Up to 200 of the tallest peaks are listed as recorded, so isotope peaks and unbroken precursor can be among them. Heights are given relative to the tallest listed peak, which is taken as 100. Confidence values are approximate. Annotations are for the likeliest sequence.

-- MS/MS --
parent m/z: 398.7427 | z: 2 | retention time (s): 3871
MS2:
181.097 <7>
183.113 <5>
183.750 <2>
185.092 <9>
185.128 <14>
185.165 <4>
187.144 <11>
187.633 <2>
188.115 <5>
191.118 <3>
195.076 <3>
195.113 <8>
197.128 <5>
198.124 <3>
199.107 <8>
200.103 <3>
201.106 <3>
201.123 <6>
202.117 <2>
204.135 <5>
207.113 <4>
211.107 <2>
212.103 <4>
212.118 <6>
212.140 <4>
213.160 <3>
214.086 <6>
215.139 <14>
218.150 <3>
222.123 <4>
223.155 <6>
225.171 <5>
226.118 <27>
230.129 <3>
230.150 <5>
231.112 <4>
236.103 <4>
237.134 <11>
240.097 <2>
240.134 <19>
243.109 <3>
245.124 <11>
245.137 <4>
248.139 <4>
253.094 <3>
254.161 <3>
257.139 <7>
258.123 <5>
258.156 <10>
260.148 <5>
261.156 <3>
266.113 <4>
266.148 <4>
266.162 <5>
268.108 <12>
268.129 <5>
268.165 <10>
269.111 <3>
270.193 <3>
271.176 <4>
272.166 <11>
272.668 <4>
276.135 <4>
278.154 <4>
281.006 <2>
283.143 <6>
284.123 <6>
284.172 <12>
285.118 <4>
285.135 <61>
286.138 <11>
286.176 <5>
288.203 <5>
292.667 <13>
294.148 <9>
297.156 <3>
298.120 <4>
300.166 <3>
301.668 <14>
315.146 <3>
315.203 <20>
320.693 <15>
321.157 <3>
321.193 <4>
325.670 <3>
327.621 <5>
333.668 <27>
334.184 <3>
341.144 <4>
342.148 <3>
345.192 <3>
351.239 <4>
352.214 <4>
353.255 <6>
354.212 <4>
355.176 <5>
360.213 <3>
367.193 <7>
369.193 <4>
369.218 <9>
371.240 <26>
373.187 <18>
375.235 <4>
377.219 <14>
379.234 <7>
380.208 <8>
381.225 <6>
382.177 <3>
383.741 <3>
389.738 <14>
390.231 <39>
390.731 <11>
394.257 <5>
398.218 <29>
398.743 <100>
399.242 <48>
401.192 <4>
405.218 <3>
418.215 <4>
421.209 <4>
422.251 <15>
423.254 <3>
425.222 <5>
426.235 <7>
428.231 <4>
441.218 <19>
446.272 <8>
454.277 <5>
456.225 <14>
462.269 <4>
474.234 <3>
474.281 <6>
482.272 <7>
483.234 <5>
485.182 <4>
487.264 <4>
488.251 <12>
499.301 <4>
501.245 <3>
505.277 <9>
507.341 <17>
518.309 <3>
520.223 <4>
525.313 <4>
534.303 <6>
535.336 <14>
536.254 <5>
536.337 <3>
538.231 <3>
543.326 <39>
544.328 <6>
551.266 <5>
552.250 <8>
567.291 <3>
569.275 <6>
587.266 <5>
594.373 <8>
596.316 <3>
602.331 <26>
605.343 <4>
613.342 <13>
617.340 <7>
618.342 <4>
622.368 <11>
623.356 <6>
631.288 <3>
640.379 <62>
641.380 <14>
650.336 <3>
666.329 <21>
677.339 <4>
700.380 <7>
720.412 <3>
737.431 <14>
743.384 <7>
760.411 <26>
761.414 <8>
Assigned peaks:
ion	m/z
b2-NH3	237.134
y2-NH3	245.124
b2	254.161
internal PPA	266.148
y5++	272.166
y5++ 13C	272.668
y6++	320.693
y6++ 13C	321.193
y3	375.235
internal PPAI	379.234
prec-H2O++	389.738
prec-NH3++	390.231
prec-NH3++ 13C	390.731
a4	394.257
prec++	398.743
prec++ 13C	399.242
b4	422.251
b4 13C	423.254
y4	446.272
a5	507.341
b5-NH3	518.309
y5-H2O	525.313
b5	535.336
b5 13C	536.337
y5	543.326
y5 13C	544.328
a6	594.373
b6-NH3	605.343
b6	622.368
y6-NH3	623.356
y6	640.379
y6 13C	641.380
Possible sequences:
- RPPAISR (very high)
Theoretical neutral mass: 795.4715 Da
Matched intensity: 33%
From protein: Cytochrome c, putative (CT1734, Q8KBQ1)
Position in protein: 93-99
Protein's organism: Chlorobaculum tepidum
Neutral mass: 795.471 Da

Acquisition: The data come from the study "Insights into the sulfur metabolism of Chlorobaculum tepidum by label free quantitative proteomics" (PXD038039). Sample source (organism): Chlorobaculum tepidum TLS. The sample: material: whole cell lysate; time: 40 hours post incubation. Peptides were generated by digestion with trypsin. The method of fragmentation was HCD.